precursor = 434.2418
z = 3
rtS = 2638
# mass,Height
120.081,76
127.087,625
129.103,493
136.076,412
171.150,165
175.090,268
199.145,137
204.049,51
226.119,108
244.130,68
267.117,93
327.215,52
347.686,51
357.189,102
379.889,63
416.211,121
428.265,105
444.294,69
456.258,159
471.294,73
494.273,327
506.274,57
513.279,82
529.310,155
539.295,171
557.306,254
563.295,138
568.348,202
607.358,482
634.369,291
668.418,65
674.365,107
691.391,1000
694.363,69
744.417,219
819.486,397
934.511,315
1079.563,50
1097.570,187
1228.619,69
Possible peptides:
- REAVTHIGRVY | 0.99
Elemental formula: C57H93N19O16
Precursor error: -0.9 ppm
Matched intensity: 32%
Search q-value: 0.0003
Taxon: Homo sapiens
Order not shown by the fragments: R1-A3, G8-Y11
Fragment ions: 494.273 (y4), 607.358 (y5 +I), 744.417 (y6 +H), 357.189 (b3 +REA), 456.258 (b4 +V), 557.306 (b5 +T), 694.363 (b6 +H), 347.686 (b6++), 539.295 (b5-H2O), 428.265 (a4), 529.310 (a5), 327.215 (internal IGR), 136.076 (immonium Y)
Another precursor seems to contribute: AMYDKGPFRSK (3+, m/z 433.89): 634.369 (y5), 691.391 (y6), 819.486 (y7), 934.511 (y8), 1097.570 (y9), 1228.619 (y10)

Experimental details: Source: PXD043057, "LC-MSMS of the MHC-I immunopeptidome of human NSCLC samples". The sample was obtained from Homo sapiens. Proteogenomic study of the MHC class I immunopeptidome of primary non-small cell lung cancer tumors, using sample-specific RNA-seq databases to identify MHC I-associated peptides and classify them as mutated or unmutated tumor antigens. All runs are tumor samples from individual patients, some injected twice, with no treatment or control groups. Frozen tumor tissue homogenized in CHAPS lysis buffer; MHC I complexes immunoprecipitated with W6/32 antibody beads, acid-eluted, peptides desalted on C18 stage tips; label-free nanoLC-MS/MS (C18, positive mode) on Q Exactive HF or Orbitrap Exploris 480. Sample conditions: material: lung tumor tissue; clinical group: non-small cell lung carcinoma; extract: MHC class I immunoprecipitation (W6/32), eluted peptides. No enzymatic digestion preceded the measurement of these peptides.